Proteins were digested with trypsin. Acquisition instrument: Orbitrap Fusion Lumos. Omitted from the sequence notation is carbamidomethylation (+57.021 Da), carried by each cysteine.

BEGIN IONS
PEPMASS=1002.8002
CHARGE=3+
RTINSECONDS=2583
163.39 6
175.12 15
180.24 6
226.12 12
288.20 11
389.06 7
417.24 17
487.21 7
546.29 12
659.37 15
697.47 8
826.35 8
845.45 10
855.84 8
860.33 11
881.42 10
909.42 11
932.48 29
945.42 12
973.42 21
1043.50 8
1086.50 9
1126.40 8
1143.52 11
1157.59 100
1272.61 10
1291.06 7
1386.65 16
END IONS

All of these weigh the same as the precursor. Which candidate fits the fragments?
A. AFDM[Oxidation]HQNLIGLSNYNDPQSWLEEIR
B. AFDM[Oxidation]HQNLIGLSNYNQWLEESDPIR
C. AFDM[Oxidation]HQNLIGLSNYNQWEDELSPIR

A, peptide AFDM[Oxidation]HQNLIGLSNYNDPQSWLEEIR.

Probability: 0.99
What each peak is:
* 1157.59 = y9
* 932.48 = y7
* 973.42 = b8
* 417.24 = y3
* 1386.65 = y11
* 659.37 = y5
* 175.12 = y1
* 546.29 = y4
* 226.12 = internal-PQ
* 945.42 = a8
* 860.33 = b7
* 909.42 = b8-CH4SO
* 1143.52 = b10
* 288.20 = y2
* 845.45 = y6
* 1272.61 = y10
* 1086.50 = b9
* 487.21 = b8++